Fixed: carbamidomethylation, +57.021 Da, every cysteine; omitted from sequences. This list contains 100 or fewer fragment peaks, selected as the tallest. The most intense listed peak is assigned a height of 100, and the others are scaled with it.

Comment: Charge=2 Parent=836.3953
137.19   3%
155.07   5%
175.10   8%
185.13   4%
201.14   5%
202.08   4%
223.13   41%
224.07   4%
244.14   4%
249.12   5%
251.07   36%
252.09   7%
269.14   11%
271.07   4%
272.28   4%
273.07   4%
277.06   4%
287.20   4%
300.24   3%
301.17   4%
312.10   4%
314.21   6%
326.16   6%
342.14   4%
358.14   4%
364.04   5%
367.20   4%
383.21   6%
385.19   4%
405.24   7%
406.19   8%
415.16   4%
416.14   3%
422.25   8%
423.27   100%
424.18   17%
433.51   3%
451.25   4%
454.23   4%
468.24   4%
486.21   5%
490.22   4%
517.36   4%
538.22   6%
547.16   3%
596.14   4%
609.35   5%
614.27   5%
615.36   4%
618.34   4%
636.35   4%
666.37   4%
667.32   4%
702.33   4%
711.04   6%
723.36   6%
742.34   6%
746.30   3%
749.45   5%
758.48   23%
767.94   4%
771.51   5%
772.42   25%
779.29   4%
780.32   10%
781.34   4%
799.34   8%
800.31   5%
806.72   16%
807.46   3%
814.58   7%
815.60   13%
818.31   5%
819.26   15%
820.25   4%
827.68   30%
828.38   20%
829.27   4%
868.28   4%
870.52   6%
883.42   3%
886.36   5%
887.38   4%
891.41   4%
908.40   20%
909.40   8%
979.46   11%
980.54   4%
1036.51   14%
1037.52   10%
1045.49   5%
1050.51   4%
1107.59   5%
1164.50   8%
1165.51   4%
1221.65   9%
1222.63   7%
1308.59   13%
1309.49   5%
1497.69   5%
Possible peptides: {"SYLSGGAGAAGGGGADPGNK(+8)": "99%"}
Theoretical neutral mass: 1670.7740 Da | Precursor mass error: +1.2 ppm | Share of listed intensity explained: 55% | Cleavages seen: 17 of 19 | From protein: Transcriptional repressor protein YY1 (YY1, P25490) | Position in protein: 184-203 | Observed mass: 1670.776 Da | Order not shown by the fragments: S1-Y2, A10-G11
Marked peaks: 155.07 = y1 | 269.14 = y2 | 326.16 = y3 | 423.27 = y4 | 538.22 = y5 | 609.35 = y6 | 666.37 = y7 | 723.36 = y8 | 780.32 = y9 | 908.40 = y11 | 979.46 = y12 | 1036.51 = y13 | 1107.59 = y14 | 1164.50 = y15 | 1221.65 = y16 | 1308.59 = y17 | 251.07 = b2 | 451.25 = b4 | 636.35 = b7 | 137.19 = y1-H2O | 405.24 = y4-H2O | 406.19 = y4-NH3 | 891.41 = y11-NH3 | 547.16 = b6-H2O | 618.34 = b7-H2O | 746.30 = b9-H2O | 1045.49 = b14-H2O | 223.13 = a2 | 827.68 = prec-H2O^2+ | 424.18 = y4 M+1 | 781.34 = y9 M+1 | 909.40 = y11 M+1 | 980.54 = y12 M+1 | 1037.52 = y13 M+1 | 1165.51 = y15 M+1 | 1222.63 = y16 M+1 | 1309.49 = y17 M+1

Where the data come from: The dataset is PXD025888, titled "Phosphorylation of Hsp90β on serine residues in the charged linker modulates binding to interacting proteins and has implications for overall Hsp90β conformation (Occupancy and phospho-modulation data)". Material from Homo sapiens was analysed. Instrument: Orbitrap Fusion. Fragment tolerance: 0.5 m/z.